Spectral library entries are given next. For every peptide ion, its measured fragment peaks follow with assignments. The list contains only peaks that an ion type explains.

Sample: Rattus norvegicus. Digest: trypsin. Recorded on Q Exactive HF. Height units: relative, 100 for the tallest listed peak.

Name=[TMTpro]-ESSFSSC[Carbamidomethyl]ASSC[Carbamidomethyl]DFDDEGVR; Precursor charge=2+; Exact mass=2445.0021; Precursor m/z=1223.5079
MZ|Intensity|annotation
158.093|2|y1-NH3
175.119|8|y1
305.215|2|cleaved tag
331.209|10|y3
406.262|3|a1
434.257|12|b1
442.242|1|y4-H2O
460.252|26|y4
521.289|5|b2
575.278|21|y5
580.327|2|a3
608.321|6|b3
690.306|3|y6
727.394|4|a4
737.378|2|b4-H2O
755.390|7|b4
814.428|1|a5
824.410|1|b5-H2O
837.374|24|y7
842.421|5|b5
911.442|2|b6-H2O
929.453|4|b6
952.399|3|y8
1061.489|2|a7
1071.471|1|b7-H2O
1089.486|4|b7
1112.434|2|y9
1160.522|5|b8
1199.466|5|y10
1247.557|4|b9
1286.497|5|y11
1316.580|1|b10-H2O
1334.587|1|b10
1357.532|4|y12
1517.566|3|y13
1604.596|5|y14
1609.644|6|b12
1691.629|6|y15
1838.699|3|y16
1871.740|3|b14
1925.725|3|y17
1986.773|2|b15
2012.759|5|y18
2446.010|100|p
$$$$
Reliability: 0.99